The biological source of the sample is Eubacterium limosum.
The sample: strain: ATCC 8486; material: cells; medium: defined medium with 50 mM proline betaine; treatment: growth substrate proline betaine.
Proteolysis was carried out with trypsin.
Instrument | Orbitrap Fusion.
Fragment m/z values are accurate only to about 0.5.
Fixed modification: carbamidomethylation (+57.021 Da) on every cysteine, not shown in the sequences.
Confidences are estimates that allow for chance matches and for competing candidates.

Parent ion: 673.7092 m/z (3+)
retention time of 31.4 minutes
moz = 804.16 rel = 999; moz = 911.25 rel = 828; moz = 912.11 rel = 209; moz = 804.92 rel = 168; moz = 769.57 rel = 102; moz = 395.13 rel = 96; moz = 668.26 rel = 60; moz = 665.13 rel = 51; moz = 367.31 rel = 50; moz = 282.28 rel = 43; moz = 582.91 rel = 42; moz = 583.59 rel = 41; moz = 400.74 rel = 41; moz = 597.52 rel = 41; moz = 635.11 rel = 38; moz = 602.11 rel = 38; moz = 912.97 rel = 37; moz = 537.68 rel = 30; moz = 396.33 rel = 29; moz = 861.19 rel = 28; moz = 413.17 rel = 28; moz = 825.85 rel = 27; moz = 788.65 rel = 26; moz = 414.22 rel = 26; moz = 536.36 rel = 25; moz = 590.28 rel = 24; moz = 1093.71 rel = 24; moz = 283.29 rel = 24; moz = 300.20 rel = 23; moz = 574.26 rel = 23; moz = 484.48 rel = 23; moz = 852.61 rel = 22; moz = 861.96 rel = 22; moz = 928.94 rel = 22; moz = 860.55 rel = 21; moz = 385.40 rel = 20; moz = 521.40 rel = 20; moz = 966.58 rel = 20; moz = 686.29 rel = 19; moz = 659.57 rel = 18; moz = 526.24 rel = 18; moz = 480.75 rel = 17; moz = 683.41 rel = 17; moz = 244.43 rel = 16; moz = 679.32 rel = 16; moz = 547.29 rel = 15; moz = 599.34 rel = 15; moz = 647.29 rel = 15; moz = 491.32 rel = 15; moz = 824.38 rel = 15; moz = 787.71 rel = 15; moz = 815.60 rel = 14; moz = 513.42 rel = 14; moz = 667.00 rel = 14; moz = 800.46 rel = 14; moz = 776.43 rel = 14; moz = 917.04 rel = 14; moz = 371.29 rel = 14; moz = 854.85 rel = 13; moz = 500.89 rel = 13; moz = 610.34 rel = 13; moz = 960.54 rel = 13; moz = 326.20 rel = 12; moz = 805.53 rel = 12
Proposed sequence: VVTIPMSLHIGAPCTPVVK (confidence 0.90)
Calculated mass: 2018.1057 Da | Precursor mass error: +0.0 ppm | Explained intensity: 56% | Residues the ladder does not order: P5-H9, I10-A12, P13-K19
Annotated peaks: 400.74 = y7++; 521.40 = y10++ +IGA; 804.16 = y15++; 860.55 = y16++ +I; 911.25 = y17++ +T; 300.20 = b3 +VVT; 413.17 = b4 +I; 282.28 = b3-H2O; 395.13 = b4-H2O; 396.33 = b4-H2O 13C